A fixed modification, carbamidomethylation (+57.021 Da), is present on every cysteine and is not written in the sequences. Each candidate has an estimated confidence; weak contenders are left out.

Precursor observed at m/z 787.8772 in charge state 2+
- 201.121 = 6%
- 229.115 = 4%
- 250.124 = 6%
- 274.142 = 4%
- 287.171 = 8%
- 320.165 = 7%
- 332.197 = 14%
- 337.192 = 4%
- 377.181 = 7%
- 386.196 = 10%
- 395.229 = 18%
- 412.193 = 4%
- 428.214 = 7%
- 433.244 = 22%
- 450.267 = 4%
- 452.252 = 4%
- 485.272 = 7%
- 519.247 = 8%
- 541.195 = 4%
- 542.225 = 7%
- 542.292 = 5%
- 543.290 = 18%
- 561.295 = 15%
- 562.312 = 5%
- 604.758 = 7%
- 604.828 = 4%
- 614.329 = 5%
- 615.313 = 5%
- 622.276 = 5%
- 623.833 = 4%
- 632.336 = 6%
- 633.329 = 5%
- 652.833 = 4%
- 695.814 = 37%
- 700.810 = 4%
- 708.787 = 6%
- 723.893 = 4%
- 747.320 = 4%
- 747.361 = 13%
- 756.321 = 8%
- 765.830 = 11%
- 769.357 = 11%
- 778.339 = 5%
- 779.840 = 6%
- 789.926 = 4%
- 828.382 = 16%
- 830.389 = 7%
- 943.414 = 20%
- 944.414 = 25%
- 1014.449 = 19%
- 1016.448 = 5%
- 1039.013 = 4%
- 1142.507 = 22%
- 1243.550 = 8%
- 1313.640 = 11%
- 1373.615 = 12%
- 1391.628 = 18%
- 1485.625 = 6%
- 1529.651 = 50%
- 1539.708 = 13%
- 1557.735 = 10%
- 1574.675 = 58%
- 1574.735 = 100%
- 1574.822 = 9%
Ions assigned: 395.23: y3 +TFK; 542.29: y4 +F; 828.38: y7 +GND; 943.41: y8 +D; 1014.45: y9 +A; 1142.51: y10 +Q; 1243.55: y11 +T; 622.28: y11++; 695.81: y12++ +F; 332.20: b3 +LAF; 433.24: b4 +T; 561.30: b5 +Q; 632.34: b6 +A; 747.36: b7 +D; 1373.62: y12-NH3; 543.29: b5-H2O; 614.33: b6-H2O; 615.31: b6-NH3; 1574.74: precursor; 377.18: int FTQ
Putative IDs:
1. LAFTQADGNDFTFK: almost certain, 99%
Formula: C72H103N17O23; Precursor error: -0.9 ppm; Explained intensity: 48%; Protein: Uncharacterized protein (Amuc_1099, B2UR40); Position in protein: 176-189; Organism: Akkermansia muciniphila; Precursor neutral mass: 1573.740 Da

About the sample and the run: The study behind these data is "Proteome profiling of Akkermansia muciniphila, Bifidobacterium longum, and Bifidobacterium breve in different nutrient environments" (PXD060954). The material is from Akkermansia muciniphila ATCC BAA-835. Experimental condition: strain: ATCC BAA-835; treatment: monoculture; medium: BHI base medium; material: cell pellet; time: 24 h. Digestion enzyme: trypsin. The mass spectrometer was timsTOF Pro.